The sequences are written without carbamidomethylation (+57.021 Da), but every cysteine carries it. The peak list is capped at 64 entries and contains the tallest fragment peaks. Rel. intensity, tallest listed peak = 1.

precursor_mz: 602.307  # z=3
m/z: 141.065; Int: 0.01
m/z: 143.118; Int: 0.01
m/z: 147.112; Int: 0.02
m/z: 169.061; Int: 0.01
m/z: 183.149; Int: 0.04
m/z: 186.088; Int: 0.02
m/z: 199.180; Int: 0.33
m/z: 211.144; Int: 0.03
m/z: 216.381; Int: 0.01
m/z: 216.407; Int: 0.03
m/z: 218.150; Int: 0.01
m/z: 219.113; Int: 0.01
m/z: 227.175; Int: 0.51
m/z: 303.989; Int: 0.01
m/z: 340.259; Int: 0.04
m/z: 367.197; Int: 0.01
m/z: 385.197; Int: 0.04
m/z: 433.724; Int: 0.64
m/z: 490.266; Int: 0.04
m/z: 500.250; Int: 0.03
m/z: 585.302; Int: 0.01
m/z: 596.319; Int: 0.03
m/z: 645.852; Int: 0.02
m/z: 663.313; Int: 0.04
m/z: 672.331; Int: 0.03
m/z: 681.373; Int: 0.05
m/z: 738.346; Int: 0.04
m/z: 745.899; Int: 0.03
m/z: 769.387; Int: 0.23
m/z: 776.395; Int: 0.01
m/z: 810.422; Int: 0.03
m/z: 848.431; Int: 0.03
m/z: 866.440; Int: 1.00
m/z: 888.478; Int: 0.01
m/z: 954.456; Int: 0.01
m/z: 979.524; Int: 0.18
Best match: ANEEAVAERIDEFIAK
Estimated confidence: good
Theoretical neutral mass: 1803.9003 Da
Share of listed intensity explained: 6%
Observed mass: 1803.899 Da
Residues whose order the peaks leave open: A1-N2, A7-I14
Ion assignments:
y1 147.112
b2-NH3 169.061
b2 186.088
y2 218.150
y10^2 596.319
y11^2 645.852
y12^2 681.373
y13^2 745.899
y14^2 810.422

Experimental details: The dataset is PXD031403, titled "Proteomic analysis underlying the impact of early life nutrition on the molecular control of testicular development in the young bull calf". Species sampled: Bos taurus. The peptides come from proteins digested with trypsin. Spectra were recorded on Q Exactive using HCD fragmentation.